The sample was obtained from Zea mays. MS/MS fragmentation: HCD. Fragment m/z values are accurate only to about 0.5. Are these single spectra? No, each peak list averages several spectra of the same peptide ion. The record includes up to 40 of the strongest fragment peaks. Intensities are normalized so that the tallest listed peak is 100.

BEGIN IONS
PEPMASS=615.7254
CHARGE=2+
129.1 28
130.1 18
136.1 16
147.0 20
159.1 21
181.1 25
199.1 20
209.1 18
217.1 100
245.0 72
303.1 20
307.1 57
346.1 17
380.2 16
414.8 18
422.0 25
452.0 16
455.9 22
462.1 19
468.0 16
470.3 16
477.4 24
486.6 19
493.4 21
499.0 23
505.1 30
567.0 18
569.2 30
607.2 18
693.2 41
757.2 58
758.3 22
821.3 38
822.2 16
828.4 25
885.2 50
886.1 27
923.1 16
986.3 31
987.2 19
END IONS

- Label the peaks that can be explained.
  147.0 y1, 307.1 y2, 422.0 y3, 569.2 y4, 757.2 y6, 828.4 y7, 414.8 y7++, 885.2 y8, 986.3 y9, 245.0 b2, 346.1 b3, 129.1 y1-H2O, 217.1 a2, 758.3 y6 isotope, 886.1 y8 isotope, 987.2 y9 isotope

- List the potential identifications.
  DETGAGMM[+15.9949]DC[+57.0215]K
Chance of being right: 90%
Other possibilities: DETGAGM[+15.9949]MDC[+57.0215]K (10%)